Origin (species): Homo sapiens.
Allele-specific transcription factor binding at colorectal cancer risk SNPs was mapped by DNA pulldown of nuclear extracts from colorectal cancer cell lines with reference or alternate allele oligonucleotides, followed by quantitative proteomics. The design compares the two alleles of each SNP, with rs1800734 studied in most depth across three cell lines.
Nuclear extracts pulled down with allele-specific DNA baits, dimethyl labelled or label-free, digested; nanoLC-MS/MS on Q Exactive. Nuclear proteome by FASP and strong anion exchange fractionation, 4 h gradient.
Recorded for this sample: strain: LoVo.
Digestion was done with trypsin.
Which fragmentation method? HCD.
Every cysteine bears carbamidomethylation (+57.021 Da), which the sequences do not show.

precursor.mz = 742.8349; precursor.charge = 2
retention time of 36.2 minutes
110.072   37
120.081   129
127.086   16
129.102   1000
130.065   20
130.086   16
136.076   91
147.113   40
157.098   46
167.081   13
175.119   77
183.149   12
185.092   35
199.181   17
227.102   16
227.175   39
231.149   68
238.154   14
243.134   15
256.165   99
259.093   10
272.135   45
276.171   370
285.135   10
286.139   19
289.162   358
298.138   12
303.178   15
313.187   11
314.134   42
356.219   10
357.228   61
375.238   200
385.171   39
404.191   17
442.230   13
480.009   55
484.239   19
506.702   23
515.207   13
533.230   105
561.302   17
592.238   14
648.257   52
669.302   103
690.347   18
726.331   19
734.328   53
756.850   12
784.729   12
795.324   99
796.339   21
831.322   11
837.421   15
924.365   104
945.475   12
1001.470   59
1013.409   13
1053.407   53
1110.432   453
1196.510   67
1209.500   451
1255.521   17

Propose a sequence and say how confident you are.
FKVGEEFDEDNR (near certain, 99%)

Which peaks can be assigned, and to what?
[(120.08, "immonium F"), (129.10, "internal-VG-CO"), (157.10, "internal-VG"), (175.12, "y1"), (259.09, "internal-EE"), (272.14, "y2-NH3"), (276.17, "b2"), (286.14, "internal-VGE"), (289.16, "y2"), (357.23, "b3-H2O"), (375.24, "b3"), (404.19, "y3"), (533.23, "y4"), (561.30, "b5"), (648.26, "y5"), (669.30, "y11^2"), (690.35, "b6"), (734.33, "p-NH3^2"), (795.32, "y6"), (837.42, "b7"), (924.37, "y7"), (1053.41, "y8"), (1110.43, "y9"), (1196.51, "b10"), (1209.50, "y10")]

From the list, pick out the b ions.
b2, b3, b5, b6, b7 and b10.

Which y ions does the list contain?
y1, y2, y3, y4, y5, y6, y7, y8, y9, y10 and y11.